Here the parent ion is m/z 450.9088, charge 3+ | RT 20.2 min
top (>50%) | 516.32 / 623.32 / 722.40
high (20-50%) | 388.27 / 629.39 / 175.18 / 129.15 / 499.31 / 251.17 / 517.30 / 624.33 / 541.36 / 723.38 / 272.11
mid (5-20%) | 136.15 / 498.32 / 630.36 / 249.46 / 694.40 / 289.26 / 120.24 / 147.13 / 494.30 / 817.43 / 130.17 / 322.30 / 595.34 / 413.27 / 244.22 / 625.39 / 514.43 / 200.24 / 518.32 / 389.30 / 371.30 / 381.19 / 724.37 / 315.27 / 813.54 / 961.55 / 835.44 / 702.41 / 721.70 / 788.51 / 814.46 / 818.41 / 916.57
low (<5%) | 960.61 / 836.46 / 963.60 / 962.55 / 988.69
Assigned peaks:
  175.18 y1 +R
  289.26 y2 +N
  388.27 y3 +V
  516.32 y4 +Q
  629.39 y5 +I
  315.27 y5++
  413.27 y11+++
  251.17 b2 +IH
  322.30 b3 +A
  494.30 b5 +GD
  623.32 b6 +E
  722.40 b7 +V
  835.44 b8 +I
  963.60 b9 +Q
  272.11 y2-NH3
  371.30 y3-NH3
  498.32 y4-H2O
  499.31 y4-NH3
  817.43 b8-H2O
  389.30 y3 isotope
  517.30 y4 isotope
  624.33 b6 isotope
  630.36 y5 isotope
  723.38 b7 isotope
  818.41 b8-H2O isotope
  836.46 b8 isotope
Match: IHAGDEVIQVNR
Reliability: confident
Formula: C57H95N19O19
Precursor error: -0.4 ppm
Bond coverage: 10 of 11
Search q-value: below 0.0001
Source protein: Connector enhancer of kinase suppressor of ras 3 (Cnksr3, Q8BMA3)
Neutral mass: 1349.705 Da
Residues the ladder does not order: G4-D5

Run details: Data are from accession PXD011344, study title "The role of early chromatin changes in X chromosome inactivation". Organism: Mus musculus. Recorded for this sample: strain: TX1072 female embryonic stem cell line or derived clone; material: embryonic stem cell nuclear extract; extract: anti-FLAG immunoprecipitation, on-bead digest. Proteolysis: trypsin. Instrument: Orbitrap Fusion (fragmentation by HCD). Fragments were measured at unit resolution, so match them within 0.5 m/z.